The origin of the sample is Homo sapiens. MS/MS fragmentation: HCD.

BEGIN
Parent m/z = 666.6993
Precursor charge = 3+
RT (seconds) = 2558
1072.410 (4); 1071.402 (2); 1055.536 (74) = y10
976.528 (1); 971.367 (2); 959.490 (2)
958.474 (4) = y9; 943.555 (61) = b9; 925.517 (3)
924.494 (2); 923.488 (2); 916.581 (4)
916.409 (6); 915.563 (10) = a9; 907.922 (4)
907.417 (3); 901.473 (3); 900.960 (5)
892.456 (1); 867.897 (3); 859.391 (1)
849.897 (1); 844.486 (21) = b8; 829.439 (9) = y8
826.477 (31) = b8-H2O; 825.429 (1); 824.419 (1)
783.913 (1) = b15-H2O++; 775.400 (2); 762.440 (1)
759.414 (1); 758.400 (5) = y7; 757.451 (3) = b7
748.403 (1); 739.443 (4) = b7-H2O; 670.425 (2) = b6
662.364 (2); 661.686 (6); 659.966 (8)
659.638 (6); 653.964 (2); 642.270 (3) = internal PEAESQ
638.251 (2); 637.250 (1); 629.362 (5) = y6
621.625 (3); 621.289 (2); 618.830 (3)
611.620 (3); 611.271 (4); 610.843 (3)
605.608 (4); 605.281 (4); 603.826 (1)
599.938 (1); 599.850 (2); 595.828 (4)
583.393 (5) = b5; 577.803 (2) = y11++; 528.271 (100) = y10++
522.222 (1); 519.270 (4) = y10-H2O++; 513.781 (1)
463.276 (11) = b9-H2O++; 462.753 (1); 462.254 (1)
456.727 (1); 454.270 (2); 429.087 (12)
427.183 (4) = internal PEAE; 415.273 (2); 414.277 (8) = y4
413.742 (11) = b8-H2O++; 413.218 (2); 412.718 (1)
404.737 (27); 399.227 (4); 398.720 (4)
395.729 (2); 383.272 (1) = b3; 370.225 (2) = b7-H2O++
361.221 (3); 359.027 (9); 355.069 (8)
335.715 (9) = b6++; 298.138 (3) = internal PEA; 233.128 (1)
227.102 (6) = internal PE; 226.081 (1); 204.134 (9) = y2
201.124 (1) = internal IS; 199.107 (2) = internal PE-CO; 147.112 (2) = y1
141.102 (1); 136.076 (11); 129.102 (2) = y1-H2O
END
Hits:
* RIISLSSSVPEAESQPIGK (0.99)
Modified residues: none
Calculated mass: 1997.0793 Da
Error: -1.6 ppm
Protein match: Protein cordon-bleu (COBL, O75128)
Residues: 748-766
Neutral mass: 1997.076 Da